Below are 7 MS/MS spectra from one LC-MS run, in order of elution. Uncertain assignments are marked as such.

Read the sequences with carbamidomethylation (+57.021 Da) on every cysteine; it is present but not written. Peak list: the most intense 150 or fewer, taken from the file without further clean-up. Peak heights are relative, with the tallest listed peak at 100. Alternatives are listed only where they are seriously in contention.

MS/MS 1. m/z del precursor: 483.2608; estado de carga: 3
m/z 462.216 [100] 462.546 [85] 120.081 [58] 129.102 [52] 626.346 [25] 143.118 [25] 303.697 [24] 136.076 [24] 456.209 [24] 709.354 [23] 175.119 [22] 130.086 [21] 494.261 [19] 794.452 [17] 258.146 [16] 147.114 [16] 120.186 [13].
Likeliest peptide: VSRPWLSQFAEK, 0.90
Precursor mass error: -1.0 ppm; Species: Streptococcus mutans; Observed mass: 1446.761 Da; Order taken from the database: V1-W5, S7-Q8, F9-E11
Peak annotations: 120.081 is F immonium; 129.102 is y1-H2O; 626.346 is b5; 709.354 is y6; 130.086 is y1-NH3; 494.261 is y4; 258.146 is y2-H2O; 147.114 is y1

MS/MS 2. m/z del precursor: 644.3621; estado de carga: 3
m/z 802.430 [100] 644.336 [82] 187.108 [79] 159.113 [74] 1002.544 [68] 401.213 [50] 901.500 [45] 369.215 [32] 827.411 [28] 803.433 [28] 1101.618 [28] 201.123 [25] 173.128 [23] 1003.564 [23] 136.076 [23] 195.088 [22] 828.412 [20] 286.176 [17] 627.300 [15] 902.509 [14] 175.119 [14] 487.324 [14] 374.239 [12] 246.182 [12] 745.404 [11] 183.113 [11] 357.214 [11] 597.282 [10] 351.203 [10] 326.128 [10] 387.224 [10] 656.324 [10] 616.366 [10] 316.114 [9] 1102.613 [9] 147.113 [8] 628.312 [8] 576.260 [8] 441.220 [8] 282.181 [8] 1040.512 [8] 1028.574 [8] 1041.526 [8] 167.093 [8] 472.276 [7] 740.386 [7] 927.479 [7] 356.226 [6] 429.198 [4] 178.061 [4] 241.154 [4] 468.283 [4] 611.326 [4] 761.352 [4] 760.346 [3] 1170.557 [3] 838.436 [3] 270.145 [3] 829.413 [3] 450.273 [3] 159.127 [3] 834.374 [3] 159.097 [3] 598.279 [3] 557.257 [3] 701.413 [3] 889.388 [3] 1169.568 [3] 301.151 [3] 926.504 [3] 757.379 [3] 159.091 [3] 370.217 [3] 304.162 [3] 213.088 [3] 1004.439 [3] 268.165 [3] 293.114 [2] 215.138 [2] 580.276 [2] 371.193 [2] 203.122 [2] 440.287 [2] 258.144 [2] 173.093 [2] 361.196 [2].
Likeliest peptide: no peptide assigned
Observed mass: 1930.064 Da
Part of the spectrum fits: SVVTVGEEIQVK, charge 2, m/z 644.36; its peaks: 147.113 is y1; 187.108 is b2; 246.182 is y2; 286.176 is b3; 374.239 is y3; 387.224 is b4; 487.324 is y4; 616.366 is y5; 745.404 is y6; 802.430 is y7; 901.500 is y8; 1002.544 is y9; 1101.618 is y10

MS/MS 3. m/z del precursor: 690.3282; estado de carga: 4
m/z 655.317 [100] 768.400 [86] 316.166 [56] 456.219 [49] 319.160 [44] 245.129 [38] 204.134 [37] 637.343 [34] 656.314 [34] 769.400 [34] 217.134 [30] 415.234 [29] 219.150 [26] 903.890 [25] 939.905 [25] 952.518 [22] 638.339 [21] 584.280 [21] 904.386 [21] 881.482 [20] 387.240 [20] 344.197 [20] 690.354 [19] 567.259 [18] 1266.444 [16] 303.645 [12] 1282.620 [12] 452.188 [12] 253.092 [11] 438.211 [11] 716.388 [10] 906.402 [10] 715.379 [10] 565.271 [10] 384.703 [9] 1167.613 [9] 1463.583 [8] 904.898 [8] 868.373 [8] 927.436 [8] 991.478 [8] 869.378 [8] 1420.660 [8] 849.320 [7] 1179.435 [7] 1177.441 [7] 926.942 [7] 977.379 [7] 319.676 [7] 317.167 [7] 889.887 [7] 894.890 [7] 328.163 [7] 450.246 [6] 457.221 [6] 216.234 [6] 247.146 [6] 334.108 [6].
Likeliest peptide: not identified
Observed mass: 2757.284 Da

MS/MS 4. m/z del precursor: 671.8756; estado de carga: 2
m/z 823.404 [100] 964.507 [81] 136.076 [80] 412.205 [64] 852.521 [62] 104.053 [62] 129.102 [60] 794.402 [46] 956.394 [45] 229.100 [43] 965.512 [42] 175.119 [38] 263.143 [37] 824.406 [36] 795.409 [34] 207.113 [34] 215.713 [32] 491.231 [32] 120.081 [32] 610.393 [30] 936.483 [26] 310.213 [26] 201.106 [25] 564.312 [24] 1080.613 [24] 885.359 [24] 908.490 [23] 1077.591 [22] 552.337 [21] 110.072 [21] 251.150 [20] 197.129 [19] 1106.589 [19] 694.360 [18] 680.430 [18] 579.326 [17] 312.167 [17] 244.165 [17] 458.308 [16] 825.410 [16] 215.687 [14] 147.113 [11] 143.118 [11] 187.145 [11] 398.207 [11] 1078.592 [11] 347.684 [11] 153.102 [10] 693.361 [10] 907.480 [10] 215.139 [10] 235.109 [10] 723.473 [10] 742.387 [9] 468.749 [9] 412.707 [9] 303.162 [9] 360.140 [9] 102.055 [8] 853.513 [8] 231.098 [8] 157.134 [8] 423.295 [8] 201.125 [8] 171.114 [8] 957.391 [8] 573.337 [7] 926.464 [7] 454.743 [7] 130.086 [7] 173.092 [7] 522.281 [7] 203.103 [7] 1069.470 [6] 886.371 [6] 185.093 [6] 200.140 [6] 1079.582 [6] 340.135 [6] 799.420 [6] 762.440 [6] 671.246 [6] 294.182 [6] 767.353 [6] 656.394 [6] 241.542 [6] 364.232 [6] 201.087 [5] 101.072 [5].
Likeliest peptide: unidentified
Observed mass: 1341.737 Da

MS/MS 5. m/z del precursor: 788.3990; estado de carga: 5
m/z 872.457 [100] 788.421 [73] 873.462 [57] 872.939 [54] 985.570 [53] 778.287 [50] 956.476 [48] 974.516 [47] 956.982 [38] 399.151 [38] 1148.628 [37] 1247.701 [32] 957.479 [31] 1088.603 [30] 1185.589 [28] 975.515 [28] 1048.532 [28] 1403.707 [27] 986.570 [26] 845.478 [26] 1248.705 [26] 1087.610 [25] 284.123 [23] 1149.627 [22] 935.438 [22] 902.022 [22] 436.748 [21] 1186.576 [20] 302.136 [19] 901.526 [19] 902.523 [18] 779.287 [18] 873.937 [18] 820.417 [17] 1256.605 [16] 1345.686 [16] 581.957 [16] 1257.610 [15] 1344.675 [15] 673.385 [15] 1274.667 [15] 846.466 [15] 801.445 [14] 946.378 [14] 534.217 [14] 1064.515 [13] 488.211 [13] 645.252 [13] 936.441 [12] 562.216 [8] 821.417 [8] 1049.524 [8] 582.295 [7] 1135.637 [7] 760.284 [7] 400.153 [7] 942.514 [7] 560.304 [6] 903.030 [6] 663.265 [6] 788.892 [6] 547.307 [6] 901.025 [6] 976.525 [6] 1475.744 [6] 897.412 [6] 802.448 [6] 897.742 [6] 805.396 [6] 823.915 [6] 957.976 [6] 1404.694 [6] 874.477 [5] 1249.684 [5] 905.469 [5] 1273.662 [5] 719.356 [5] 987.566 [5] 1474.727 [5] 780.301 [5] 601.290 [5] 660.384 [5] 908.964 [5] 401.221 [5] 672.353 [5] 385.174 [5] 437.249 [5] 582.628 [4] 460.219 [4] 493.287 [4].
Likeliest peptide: unidentified
Observed mass: 3936.959 Da

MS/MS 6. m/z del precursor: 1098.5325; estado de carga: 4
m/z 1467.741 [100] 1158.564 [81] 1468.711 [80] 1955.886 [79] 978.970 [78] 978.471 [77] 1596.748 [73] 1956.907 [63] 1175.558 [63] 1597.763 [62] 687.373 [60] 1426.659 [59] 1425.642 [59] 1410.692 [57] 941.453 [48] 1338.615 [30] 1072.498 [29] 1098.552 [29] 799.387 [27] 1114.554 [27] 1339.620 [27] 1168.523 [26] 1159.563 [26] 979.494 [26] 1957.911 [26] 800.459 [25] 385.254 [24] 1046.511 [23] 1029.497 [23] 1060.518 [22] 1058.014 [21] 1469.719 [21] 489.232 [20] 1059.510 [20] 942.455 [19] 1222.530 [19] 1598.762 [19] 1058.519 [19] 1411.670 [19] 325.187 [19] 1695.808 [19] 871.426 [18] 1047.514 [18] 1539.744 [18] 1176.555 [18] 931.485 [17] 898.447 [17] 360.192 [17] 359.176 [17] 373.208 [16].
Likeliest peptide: no peptide assigned
Observed mass: 4390.101 Da

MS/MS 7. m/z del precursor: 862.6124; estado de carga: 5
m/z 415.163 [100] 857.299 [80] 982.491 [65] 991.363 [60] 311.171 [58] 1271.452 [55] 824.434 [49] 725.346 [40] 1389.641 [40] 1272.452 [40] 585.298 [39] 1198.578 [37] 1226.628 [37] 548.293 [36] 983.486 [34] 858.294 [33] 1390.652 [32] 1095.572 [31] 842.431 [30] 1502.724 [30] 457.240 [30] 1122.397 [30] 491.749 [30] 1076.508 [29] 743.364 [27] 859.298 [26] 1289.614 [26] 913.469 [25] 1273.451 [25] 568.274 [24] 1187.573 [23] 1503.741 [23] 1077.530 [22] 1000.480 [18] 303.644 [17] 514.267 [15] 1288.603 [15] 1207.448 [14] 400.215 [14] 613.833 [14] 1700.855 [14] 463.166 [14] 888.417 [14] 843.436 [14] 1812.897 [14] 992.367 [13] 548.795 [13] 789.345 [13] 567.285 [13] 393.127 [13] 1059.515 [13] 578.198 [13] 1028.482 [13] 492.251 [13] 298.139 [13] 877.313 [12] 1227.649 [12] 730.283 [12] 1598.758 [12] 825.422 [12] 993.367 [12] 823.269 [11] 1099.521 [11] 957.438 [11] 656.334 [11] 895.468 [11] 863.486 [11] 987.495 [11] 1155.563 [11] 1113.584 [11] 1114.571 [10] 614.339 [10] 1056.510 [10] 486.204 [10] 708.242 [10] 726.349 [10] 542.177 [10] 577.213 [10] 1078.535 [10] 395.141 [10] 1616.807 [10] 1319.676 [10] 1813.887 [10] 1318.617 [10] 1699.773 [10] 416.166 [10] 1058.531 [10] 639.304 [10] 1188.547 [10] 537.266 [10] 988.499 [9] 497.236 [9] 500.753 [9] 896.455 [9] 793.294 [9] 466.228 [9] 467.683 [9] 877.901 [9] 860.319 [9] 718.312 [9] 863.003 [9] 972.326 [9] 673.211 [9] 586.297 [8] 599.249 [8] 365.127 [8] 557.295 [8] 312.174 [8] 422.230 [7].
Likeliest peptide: unidentified
Observed mass: 4308.026 Da

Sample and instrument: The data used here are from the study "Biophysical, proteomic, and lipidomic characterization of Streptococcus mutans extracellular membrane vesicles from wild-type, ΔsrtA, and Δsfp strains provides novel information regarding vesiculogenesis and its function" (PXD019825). The sample derives from Streptococcus mutans serotype C. Experimental condition: material: cytoplasmic membrane; medium: Terleckyj defined medium; genotype: sfp deletion. Proteins were cut into peptides with trypsin. Tandem mass spectra were obtained on Q Exactive HF.